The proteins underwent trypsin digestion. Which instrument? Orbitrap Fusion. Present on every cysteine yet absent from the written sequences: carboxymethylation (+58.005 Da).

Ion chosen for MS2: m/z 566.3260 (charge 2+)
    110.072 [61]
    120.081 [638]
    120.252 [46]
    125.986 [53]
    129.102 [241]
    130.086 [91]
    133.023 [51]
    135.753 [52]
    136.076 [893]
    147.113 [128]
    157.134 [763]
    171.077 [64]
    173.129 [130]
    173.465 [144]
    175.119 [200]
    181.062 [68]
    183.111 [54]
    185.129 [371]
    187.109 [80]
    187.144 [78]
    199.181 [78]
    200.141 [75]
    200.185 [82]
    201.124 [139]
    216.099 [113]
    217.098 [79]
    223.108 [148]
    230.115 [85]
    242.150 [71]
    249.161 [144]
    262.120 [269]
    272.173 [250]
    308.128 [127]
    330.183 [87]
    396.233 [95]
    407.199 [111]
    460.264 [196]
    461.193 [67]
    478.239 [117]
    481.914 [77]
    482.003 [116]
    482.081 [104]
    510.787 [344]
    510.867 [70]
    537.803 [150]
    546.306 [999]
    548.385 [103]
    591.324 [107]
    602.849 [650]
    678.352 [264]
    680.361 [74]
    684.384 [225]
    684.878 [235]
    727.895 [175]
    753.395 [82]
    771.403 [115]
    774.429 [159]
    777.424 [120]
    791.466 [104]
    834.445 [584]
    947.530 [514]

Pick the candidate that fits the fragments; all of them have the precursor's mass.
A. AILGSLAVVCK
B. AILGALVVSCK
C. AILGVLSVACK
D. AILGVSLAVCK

Candidate D, AILGVSLAVCK.

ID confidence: 0.99
Marked peaks:
129.10: y1-H2O+
130.09: y1-NH3+
147.11: y1+
157.13: a2+
185.13: b2+
308.13: y2+
407.20: y3+
478.24: y4+
591.32: y5+
678.35: y6+
777.42: y7+
834.45: y8+
947.53: y9+